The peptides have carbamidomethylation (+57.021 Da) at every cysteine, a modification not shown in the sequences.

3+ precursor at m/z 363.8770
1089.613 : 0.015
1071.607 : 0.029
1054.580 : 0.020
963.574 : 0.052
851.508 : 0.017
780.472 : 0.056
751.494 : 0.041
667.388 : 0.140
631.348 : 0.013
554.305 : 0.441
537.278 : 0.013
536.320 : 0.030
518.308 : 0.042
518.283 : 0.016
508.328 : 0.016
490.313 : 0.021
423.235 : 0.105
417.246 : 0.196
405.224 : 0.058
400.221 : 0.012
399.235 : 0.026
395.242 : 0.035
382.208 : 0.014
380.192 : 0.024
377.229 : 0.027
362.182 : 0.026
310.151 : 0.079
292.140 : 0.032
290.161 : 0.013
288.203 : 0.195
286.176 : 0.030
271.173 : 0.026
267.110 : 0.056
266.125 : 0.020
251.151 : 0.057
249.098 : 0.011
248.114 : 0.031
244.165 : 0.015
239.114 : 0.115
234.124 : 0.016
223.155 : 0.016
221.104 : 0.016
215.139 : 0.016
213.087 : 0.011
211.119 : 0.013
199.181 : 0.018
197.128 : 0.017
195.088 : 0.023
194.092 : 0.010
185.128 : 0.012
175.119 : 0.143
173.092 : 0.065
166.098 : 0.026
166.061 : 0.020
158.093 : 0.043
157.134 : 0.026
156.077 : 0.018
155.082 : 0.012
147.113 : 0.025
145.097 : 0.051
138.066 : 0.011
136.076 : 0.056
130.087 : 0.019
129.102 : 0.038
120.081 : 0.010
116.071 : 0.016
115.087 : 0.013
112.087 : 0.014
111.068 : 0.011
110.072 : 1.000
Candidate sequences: {"HTALLHELR": "99%"}
Error: +0.1 ppm | Bonds covered: 7 of 8 | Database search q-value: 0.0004 | Measured neutral mass: 1088.609 Da
Annotated peaks:
- Imm-H, 110.072
- Imm-R-NH3, 112.087
- internal TA-CO, 145.097
- internal TA-H2O, 155.082
- internal AL-CO, 157.134
- y1-NH3, 158.093
- internal TA, 173.092
- y1, 175.119
- internal AL, 185.128
- a2, 211.119
- b2-H2O, 221.104
- internal LH-CO, 223.155
- b2, 239.114
- internal HE-H2O, 249.098
- internal LH, 251.151
- internal HE, 267.110
- y2-NH3, 271.173
- internal TAL, 286.176
- y2, 288.203
- b3-H2O, 292.140
- b3, 310.151
- internal LHE-H2O, 362.182
- internal LHE, 380.192
- a4, 395.242
- y3-H2O, 399.235
- y3-NH3, 400.221
- b4-H2O, 405.224
- y3, 417.246
- b4, 423.235
- a5, 508.328
- b5-H2O, 518.308
- b5, 536.320
- y4-NH3, 537.278
- y4, 554.305
- y5, 667.388
- y6, 780.472
- y7, 851.508
- precursor, 1089.613

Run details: Species listed for the study: Spodoptera frugiperda and Trichoplusia ni. Experimental condition: strain: Sf21; material: cells; extract: tryptic peptides, high pH reversed-phase prefractionated; method: MaxQuant Andromeda peak list, HCD FTMS. The digesting enzyme was trypsin. The software merged each recognised isotope cluster into one peak at charge 1.